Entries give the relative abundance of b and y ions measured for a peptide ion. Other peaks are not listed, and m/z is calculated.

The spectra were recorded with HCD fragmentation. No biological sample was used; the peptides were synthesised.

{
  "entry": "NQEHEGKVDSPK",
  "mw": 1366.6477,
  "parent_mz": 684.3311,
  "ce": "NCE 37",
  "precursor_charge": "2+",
  "mzs": [147.113, 243.109, 244.166, 331.198, 372.151, 446.225, 498.759, 509.210, 545.293, 638.253, 730.409, 823.369, 859.452, 996.511, 1037.465, 1124.497, 1125.553],
  "intensities": [58, 42, 100, 51, 20, 13, 27, 21, 18, 17, 36, 12, 27, 32, 16, 7, 26],
  "label": ["y1+", "b2+", "y2+", "y3+", "b3+", "y4+", "y9++", "b4+", "y5+", "b5+", "y7+", "b7+", "y8+", "y9+", "b9+", "b10+", "y10+"]
}

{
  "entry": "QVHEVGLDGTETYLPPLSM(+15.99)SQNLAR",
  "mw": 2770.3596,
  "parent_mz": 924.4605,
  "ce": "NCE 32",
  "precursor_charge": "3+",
  "mzs": [175.119, 228.134, 246.156, 365.193, 439.722, 494.236, 518.757, 566.793, 593.304, 601.342, 615.319, 633.802, 650.326, 671.861, 688.374, 763.410, 835.409, 878.437, 922.441, 925.470, 935.458, 1035.525, 1036.506, 1132.578, 1229.631, 1266.596, 1342.715, 1429.659, 1542.743],
  "intensities": [7, 2, 3, 4, 2, 5, 3, 11, 10, 2, 100, 5, 4, 2, 4, 8, 3, 8, 9, 12, 5, 3, 5, 13, 72, 5, 4, 6, 8],
  "label": ["y1+", "b2+", "y2+", "b3+", "b8++", "b4+", "b10++", "y10++", "b5+", "y5+", "y11++", "b12++", "b6+", "y12++", "y6+", "b7+", "y7+", "b8+", "y8+", "b17++", "b9+", "y9+", "b10+", "y10+", "y11+", "b12+", "y12+", "b13+", "b14+"]
}

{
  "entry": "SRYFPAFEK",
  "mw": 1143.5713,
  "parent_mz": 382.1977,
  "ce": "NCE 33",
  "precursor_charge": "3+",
  "mzs": [147.113, 204.106, 212.116, 244.140, 276.155, 296.160, 326.166, 407.204, 423.224, 494.261, 554.272, 591.314, 722.362],
  "intensities": [65, 2, 1, 90, 33, 19, 5, 83, 49, 48, 100, 35, 4],
  "label": ["y1+", "b3++", "y3++", "b2+", "y2+", "y5++", "b5++", "b3+", "y3+", "y4+", "b4+", "y5+", "b6+"]
}

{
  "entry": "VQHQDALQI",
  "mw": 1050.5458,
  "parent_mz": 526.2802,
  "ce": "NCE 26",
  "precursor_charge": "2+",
  "mzs": [132.102, 260.160, 304.643, 340.162, 365.193, 373.245, 396.704, 460.733, 493.252, 608.279, 679.316, 792.400, 920.458],
  "intensities": [19, 27, 4, 13, 4, 4, 25, 31, 5, 10, 76, 100, 36],
  "label": ["y1+", "y2+", "b5++", "b6++", "b3+", "y3+", "b7++", "b8++", "b4+", "b5+", "b6+", "b7+", "b8+"]
}

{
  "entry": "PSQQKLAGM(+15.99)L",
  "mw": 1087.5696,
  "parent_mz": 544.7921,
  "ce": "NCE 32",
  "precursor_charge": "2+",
  "mzs": [132.102, 185.092, 279.137, 285.156, 313.151, 336.159, 341.698, 377.216, 405.727, 407.196, 441.209, 452.750, 479.245, 496.266, 520.280, 569.304, 648.375, 682.388, 753.425, 776.433, 810.447, 904.492, 957.482, 991.524],
  "intensities": [26, 96, 50, 4, 37, 38, 3, 5, 7, 24, 63, 7, 28, 5, 24, 42, 62, 41, 45, 49, 26, 30, 11, 100],
  "label": ["y1+", "b2+", "y2+", "b5++", "b3+", "y3+", "b6++", "b7++", "b8++", "y4+", "b4+", "y8++", "b9++", "y9++", "y5+", "b5+", "y6+", "b6+", "b7+", "y7+", "b8+", "y8+", "b9+", "y9+"]
}

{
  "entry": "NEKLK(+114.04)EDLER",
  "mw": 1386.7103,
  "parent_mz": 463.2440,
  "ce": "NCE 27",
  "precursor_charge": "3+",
  "mzs": [175.119, 244.093, 266.640, 304.162, 364.208, 372.188, 417.246, 452.230, 485.272, 508.772, 532.273, 572.820, 637.341, 661.315, 903.453, 1016.537],
  "intensities": [21, 11, 3, 23, 4, 5, 41, 28, 11, 26, 70, 100, 85, 72, 12, 8],
  "label": ["y1+", "b2+", "y4++", "y2+", "b5++", "b3+", "y3+", "y6++", "b4+", "y7++", "y4+", "y8++", "y9++", "y5+", "y6+", "y7+"]
}

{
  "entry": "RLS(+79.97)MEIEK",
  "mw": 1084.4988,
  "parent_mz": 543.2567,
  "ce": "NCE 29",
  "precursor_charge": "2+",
  "mzs": [147.113, 270.192, 276.155, 349.141, 389.239, 518.282, 568.231, 649.323, 697.274, 810.358, 816.321, 939.401],
  "intensities": [100, 27, 57, 3, 37, 8, 4, 20, 79, 64, 7, 58],
  "label": ["y1+", "b2+", "y2+", "b5++", "y3+", "y4+", "b4+", "y5+", "b5+", "b6+", "y6+", "b7+"]
}

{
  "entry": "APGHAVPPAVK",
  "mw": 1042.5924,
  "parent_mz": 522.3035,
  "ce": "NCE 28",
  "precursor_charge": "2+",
  "mzs": [147.113, 169.097, 246.181, 315.672, 363.178, 364.198, 399.716, 409.748, 414.271, 434.215, 438.259, 449.251, 486.785, 511.324, 533.283, 610.392, 630.336, 681.429, 727.389, 798.426, 818.488, 875.510, 897.494],
  "intensities": [48, 12, 15, 4, 27, 9, 15, 52, 6, 19, 30, 5, 100, 100, 70, 29, 5, 51, 7, 44, 7, 36, 28],
  "label": ["y1+", "b2+", "y2+", "b7++", "b4+", "b8++", "b9++", "y8++", "y4+", "b5+", "y9++", "b10++", "y10++", "y5+", "b6+", "y6+", "b7+", "y7+", "b8+", "b9+", "y8+", "y9+", "b10+"]
}